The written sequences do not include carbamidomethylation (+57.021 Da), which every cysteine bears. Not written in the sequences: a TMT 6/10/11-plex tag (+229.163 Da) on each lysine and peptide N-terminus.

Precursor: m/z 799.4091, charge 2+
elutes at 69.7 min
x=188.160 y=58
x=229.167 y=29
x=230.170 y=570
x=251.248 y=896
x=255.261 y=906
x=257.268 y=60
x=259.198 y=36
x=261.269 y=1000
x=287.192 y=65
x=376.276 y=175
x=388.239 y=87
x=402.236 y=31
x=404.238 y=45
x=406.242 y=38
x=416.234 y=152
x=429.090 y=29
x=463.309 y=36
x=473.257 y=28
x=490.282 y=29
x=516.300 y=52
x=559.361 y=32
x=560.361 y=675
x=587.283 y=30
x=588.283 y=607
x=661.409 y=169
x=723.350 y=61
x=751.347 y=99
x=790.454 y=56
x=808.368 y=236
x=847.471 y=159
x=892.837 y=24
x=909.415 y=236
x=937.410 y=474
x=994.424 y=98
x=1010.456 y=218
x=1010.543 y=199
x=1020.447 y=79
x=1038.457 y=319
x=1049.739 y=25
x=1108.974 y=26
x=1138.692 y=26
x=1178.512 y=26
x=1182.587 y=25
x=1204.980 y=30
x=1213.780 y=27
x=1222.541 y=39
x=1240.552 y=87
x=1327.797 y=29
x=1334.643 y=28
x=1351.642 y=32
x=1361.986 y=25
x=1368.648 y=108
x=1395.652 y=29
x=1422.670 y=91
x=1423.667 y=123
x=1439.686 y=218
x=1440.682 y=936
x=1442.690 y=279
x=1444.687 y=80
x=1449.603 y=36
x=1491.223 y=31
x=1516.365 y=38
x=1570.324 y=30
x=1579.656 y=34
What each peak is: 376.276 (y1), 463.309 (y2), 560.361 (y3), 661.409 (y4), 790.454 (y5), 847.471 (y6), 1010.543 (y7), 1182.587 (y9), 287.192 (b1), 416.234 (b2), 473.257 (b3), 588.283 (b4), 751.347 (b5), 808.368 (b6), 937.410 (b7), 1038.457 (b8), 1222.541 (b10), 1020.447 (b8-H2O), 259.198 (a1), 388.239 (a2), 723.350 (a5), 909.415 (a7), 230.170 (cleaved tag)
Peptide call: GEGDYGETPSK
How sure: almost certain
Modified residues: only the fixed ones | Formula: C63[13C]8H110N14[15N]2O25 | Calculated mass: 1596.8037 Da | Precursor mass error: -0.0 ppm | Share of listed intensity explained: 43% | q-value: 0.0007 | Protein: Rootletin (MGAL_10B030738, A0A8B6DTX0) | Taxon: Mytilus galloprovincialis

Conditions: Sample organism: Mytilus galloprovincialis. Sample details: run type: fraction series; material: gills; mixed conditions: control, solvent control (acetone) and TDCPP 10 µg/L at 7 and 28 days; extract: high pH reversed-phase peptide fraction; fraction: fraction 1. The digest was prepared with trypsin. Instrument | LTQ Orbitrap Elite.